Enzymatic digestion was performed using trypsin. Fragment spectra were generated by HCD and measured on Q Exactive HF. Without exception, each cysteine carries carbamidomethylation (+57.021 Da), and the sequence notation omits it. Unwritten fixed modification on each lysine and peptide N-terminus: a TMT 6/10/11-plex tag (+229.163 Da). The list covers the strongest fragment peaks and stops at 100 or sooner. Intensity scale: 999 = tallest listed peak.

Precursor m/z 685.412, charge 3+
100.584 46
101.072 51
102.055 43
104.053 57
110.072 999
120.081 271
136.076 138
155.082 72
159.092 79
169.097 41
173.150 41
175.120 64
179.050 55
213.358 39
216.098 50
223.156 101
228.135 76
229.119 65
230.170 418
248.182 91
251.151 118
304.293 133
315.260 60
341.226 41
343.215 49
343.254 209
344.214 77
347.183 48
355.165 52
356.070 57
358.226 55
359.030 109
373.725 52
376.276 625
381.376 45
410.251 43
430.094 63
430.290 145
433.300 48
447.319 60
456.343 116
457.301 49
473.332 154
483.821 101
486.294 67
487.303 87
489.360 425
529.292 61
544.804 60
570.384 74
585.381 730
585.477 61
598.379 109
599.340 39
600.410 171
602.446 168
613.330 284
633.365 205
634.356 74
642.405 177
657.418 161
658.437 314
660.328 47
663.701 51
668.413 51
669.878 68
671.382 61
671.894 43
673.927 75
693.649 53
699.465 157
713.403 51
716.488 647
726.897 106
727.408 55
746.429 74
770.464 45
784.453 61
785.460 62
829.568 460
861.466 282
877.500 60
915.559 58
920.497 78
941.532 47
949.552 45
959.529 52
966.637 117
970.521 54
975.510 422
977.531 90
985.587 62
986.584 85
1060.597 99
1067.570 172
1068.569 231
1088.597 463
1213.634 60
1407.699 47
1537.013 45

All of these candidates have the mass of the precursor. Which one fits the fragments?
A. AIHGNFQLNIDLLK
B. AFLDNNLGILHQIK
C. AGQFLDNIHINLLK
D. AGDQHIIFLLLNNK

C, i.e. AGQFLDNIHINLLK. Matches among the b and y ions: 5 for A, 3 for B, 18 for C and 3 for D.

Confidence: confident
Fragment ions: 110.072 H immonium, 716.488 y4, 376.276 y1, 1088.597 b8, 829.568 y5, 489.360 y2, 975.510 b7, 230.170 tag ion, 613.330 b9^2, 861.466 b6, 120.081 F immonium, 633.365 b4, 602.446 y3, 699.465 y4-NH3, 251.151 internal-IH, 966.637 y6, 726.897 b11^2, 483.821 y6^2, 223.156 internal-IH-CO, 1060.597 a8, 228.135 internal-NI, 746.429 b5, 669.878 b10^2, 486.294 b3, 229.119 internal-LD, 877.500 y13^2, 358.226 b2, 101.072 Q immonium
Another precursor seems to contribute: GLSLVSQAPGEALAWAPR (3+, m/z 684.72): 175.120 y1, 529.292 y4, 784.453 y7, 985.587 b8, 1067.570 y10